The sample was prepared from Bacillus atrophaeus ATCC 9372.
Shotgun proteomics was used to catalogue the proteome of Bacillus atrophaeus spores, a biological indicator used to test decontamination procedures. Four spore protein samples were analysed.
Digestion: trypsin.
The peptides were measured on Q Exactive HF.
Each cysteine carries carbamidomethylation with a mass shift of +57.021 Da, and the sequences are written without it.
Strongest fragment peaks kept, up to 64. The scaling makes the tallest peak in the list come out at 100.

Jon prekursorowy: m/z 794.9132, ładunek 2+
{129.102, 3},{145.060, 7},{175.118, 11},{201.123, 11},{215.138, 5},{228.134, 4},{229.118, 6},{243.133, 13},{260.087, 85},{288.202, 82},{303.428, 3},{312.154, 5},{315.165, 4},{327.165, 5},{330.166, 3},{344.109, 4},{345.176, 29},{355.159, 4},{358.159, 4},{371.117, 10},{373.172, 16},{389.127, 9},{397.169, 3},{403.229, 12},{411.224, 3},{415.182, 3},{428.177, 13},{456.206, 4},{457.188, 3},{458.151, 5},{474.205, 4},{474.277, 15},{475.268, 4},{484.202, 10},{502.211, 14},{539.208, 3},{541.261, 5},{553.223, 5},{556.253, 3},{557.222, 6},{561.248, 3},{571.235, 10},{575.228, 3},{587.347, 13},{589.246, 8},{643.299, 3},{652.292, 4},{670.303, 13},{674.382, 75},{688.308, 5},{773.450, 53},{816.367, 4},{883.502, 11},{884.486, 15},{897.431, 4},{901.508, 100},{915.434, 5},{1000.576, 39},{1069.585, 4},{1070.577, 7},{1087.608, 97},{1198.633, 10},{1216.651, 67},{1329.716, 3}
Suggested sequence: SGDIESVQVSIADLR
Match confidence: confident
Modifications: none; Molecular formula: C66H113N19O26; Calculated mass: 1587.8104 Da; Share of listed intensity explained: 87%; Bonds covered: 12 of 14; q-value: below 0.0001; Source protein: Electron transfer flavoprotein subunit alpha (BATR1942_12020, A0ABM5LZP2); Organism: Bacillus atrophaeus; Measured neutral mass: 1587.812 Da
Ions assigned:
{129.102, 3} = none,{145.060, 7} = b2,{175.118, 11} = y1,{201.123, 11} = int. SI,{215.138, 5} = int. IE-CO,{228.134, 4} = int. VQ,{229.118, 6} = int. DI,{243.133, 13} = int. IE,{260.087, 85} = b3,{288.202, 82} = y2,{303.428, 3} = none,{312.154, 5} = int. IES-H2O,{315.165, 4} = int. SVQ,{327.165, 5} = none,{330.166, 3} = int. IES,{344.109, 4} = none,{345.176, 29} = a4,{355.159, 4} = b4-H2O,{358.159, 4} = int. DIE,{371.117, 10} = none,{373.172, 16} = b4,{389.127, 9} = none,{397.169, 3} = none,{403.229, 12} = y3,{411.224, 3} = none,{415.182, 3} = int. GDIE,{428.177, 13} = none,{456.206, 4} = none,{457.188, 3} = none,{458.151, 5} = none,{474.205, 4} = none,{474.277, 15} = none,{475.268, 4} = none,{484.202, 10} = b5-H2O,{502.211, 14} = b5,{539.208, 3} = none,{541.261, 5} = none,{553.223, 5} = none,{556.253, 3} = none,{557.222, 6} = none,{561.248, 3} = a6,{571.235, 10} = b6-H2O,{575.228, 3} = none,{587.347, 13} = y5,{589.246, 8} = b6,{643.299, 3} = none,{652.292, 4} = none,{670.303, 13} = b7-H2O,{674.382, 75} = y6,{688.308, 5} = b7,{773.450, 53} = y7,{816.367, 4} = b8,{883.502, 11} = y8-H2O,{884.486, 15} = y8-NH3,{897.431, 4} = b9-H2O,{901.508, 100} = y8,{915.434, 5} = b9,{1000.576, 39} = y9,{1069.585, 4} = none,{1070.577, 7} = y10-NH3,{1087.608, 97} = y10,{1198.633, 10} = y11-H2O,{1216.651, 67} = y11,{1329.716, 3} = none